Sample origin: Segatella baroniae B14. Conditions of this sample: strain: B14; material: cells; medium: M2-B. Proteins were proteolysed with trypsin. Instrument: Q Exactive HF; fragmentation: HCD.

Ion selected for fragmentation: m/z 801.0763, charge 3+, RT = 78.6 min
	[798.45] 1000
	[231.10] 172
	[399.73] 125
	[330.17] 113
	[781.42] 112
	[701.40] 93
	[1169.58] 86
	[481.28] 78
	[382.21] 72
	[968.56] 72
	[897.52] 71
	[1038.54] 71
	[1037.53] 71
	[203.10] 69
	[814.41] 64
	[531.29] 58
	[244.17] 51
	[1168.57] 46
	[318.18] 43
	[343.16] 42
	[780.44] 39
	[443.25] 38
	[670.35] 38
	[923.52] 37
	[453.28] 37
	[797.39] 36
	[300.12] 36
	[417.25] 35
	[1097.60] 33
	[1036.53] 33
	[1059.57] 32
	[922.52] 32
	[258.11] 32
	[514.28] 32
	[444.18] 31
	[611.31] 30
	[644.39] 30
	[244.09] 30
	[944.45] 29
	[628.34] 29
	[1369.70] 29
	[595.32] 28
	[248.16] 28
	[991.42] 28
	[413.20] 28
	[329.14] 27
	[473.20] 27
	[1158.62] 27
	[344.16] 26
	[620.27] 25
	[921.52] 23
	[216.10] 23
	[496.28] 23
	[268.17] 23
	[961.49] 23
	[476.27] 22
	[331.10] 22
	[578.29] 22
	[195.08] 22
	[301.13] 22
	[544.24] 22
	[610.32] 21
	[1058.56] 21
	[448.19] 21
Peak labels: 318.18 y3 +NGK, 417.25 y4 +V, 531.29 y5 +N, 701.40 y7 +GL, 798.45 y8 +P, 399.73 y8 2+, 897.52 y9 +V, 968.56 y10 +A, 1097.60 y11 +E, 1036.53 y19 2+, 231.10 b2 +TE, 330.17 b3 +V, 443.25 b4 +L, 514.28 b5 +A, 628.34 b6 +N, 814.41 b7 +W, 781.42 y8-NH3, 476.27 y10-NH3 2+, 496.28 b5-H2O, 610.32 b6-H2O, 611.31 b6-NH3, 797.39 b7-NH3, 944.45 b8-NH3, 203.10 a2, 216.10 internal-SQ, 258.11 internal-QE, 268.17 internal-AVP, 329.14 internal-QEA, 382.21 internal-PGLN, 473.20 internal-SQQE, 481.28 internal-PGLNV, 595.32 internal-PGLNVN
Call: TEVLANWFSQQEAVPGLNVNGK
Probability: 99%
Runners-up: -
Modifications: none; Monoisotopic mass: 2400.2074 Da; Precursor mass error: -0.1 ppm; Explained intensity: 71%; Bond coverage: 14 of 21; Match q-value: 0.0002; Precursor neutral mass: 2400.207 Da